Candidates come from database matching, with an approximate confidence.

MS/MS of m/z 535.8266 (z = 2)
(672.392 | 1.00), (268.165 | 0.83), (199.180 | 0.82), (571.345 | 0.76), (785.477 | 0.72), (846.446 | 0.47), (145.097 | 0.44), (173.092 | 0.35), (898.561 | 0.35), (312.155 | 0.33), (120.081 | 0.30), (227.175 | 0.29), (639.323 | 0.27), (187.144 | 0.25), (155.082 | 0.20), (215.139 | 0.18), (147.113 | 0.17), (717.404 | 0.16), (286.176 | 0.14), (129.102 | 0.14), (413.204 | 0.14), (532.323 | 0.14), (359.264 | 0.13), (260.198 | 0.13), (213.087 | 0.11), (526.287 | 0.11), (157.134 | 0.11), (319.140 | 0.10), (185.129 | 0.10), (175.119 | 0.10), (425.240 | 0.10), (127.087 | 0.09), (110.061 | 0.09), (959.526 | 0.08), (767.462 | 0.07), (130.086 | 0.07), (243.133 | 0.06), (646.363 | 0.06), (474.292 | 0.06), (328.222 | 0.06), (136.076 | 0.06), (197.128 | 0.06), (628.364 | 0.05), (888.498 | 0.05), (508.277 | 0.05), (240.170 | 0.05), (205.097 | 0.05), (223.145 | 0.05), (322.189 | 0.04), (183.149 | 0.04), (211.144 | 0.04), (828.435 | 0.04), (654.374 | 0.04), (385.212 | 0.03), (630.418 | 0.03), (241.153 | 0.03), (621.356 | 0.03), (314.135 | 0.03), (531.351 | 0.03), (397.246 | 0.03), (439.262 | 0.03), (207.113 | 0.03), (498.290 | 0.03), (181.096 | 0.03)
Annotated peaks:
y1-H2O: 129.102
y1-NH3: 130.086
a2: 145.097
y1: 147.113
b2-H2O: 155.082
b2: 173.092
int TL-CO: 187.144
int TL-H2O: 197.128
int LL-CO: 199.180
int PD: 213.087
int TL: 215.139
int LL: 227.175
y2: 260.198
b3-H2O: 268.165
b3: 286.176
int PDV: 312.155
int TPD: 314.135
int TLL: 328.222
y3: 359.264
int TPDV: 413.204
int PDVL: 425.240
y4: 474.292
y5: 571.345
y6: 672.392
y7-H2O: 767.462
y7: 785.477
y8: 898.561
Sequence: ATLLTPDVLK
Confidence: secure, 99%
Runners-up: none
Chemical formula: C49H87N11O15; Precursor mass error: +0.3 ppm; Explained intensity: 72%; Cleavages seen: 8 of 9; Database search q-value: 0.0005; From protein: Large ribosomal subunit protein bL9c (LOC100845905, I1IE72); Order taken from the database: A1-T2

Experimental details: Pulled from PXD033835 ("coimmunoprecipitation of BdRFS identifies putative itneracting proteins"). Derived from Brachypodium distachyon. Conditions of this sample: material: leaf; health: healthy; extract: co-immunoprecipitation eluate, in-gel trypsin digest. Proteins were digested with trypsin. The instrument used was Q Exactive HF. Where isotope peaks gave a fragment's charge, it was converted to its singly charged m/z.